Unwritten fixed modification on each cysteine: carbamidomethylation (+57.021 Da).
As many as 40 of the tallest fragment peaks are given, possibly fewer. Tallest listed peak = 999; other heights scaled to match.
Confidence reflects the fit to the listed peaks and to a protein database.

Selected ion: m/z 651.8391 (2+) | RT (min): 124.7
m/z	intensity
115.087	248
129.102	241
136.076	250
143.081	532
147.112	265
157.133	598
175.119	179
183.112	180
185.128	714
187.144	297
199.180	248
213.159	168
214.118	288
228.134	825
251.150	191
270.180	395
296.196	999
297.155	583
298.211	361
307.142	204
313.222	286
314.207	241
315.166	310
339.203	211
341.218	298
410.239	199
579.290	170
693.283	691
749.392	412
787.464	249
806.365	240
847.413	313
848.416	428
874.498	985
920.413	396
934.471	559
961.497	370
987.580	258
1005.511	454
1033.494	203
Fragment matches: a2+ (129.10), y1+ (147.11), b3+ (270.18), y2+ (307.14), y6+ (693.28), y7+ (806.37), y8+ (920.41), y9+ (1033.49)
Likeliest peptide: VGLLNIGEEACK (high, 99%)
Modified residues: only the fixed ones | Chemical formula: C55H95N15O19S | Calculated monoisotopic mass: 1301.6649 Da | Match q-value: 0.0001
Probably co-isolated: AAATISANAATIVK, 2+, precursor 651.37. Ions: b2+ (143.08), b3+ (214.12), b4+ (315.17), y8+ (787.46), y9+ (874.50), y10+ (987.58)

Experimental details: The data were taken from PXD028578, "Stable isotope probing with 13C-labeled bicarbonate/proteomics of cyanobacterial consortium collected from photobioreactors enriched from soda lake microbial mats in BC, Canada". Sample details: organism: cyanobacterial consortium (Candidatus Phormidium alkaliphilum with heterotrophic bacteria); material: cell pellet; treatment: 13C-bicarbonate (2% 13C); setting: stirred photobioreactor, 16:8 h light:dark. Proteolytic enzyme: trypsin. Spectra were recorded on Q Exactive using HCD fragmentation.